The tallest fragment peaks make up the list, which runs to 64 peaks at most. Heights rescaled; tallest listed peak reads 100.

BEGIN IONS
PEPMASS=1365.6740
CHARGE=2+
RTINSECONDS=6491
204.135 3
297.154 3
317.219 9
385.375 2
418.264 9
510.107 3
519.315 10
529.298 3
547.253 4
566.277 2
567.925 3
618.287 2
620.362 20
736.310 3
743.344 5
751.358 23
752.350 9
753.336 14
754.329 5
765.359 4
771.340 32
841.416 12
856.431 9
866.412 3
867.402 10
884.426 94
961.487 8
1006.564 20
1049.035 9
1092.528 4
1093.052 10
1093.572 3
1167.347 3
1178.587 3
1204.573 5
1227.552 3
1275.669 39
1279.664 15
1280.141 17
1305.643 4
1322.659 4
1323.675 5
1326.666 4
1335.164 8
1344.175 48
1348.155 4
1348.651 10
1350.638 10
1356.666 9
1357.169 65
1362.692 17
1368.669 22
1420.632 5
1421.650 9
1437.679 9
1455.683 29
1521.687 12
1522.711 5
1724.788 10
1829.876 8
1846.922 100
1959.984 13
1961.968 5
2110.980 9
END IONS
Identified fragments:
* 204.14 = y2
* 317.22 = y3
* 418.26 = y4
* 519.32 = y5
* 620.36 = y6
* 1006.56 = y9
* 1275.67 = y12
* 1362.69 = y13
* 1846.92 = y18
* 1959.98 = y19
* 1049.04 = y20++
* 1279.66 = y24++
* 547.25 = b4
* 771.34 = b6
* 884.43 = b7
* 1368.67 = b12
* 1455.68 = b13
* 1724.79 = b16
* 2110.98 = b19
* 1829.88 = y18-NH3
* 753.34 = b6-H2O
* 754.33 = b6-NH3
* 866.41 = b7-H2O
* 867.40 = b7-NH3
* 1350.64 = b12-H2O
* 1437.68 = b13-H2O
* 743.34 = a6
* 856.43 = a7
* 1356.67 = precursor-H2O++
* 1357.17 = precursor-NH3++
Top hit: [+43.0058]-ELNFSHLPSNSVSPGDC[+57.0215]LLTTTLGK [almost certain, 99%]
Modifications: carbamylation on the N-terminus and carbamidomethylation on C17
Precursor error: +0.1 ppm
Share of listed intensity explained: 71%
Source protein: RecQ-like DNA helicase BLM (BLM, P54132)
Position in protein: 452-476
Protein's organism: Homo sapiens
Precursor neutral mass: 2729.333 Da

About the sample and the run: The biological source of the sample is Homo sapiens. The sample: strain: U2OS; treatment: hydroxyurea; time: 24 h; extract: His10-SUMO-2 conjugate purification (denaturing). Proteins were proteolysed with trypsin. Fragmentation by HCD.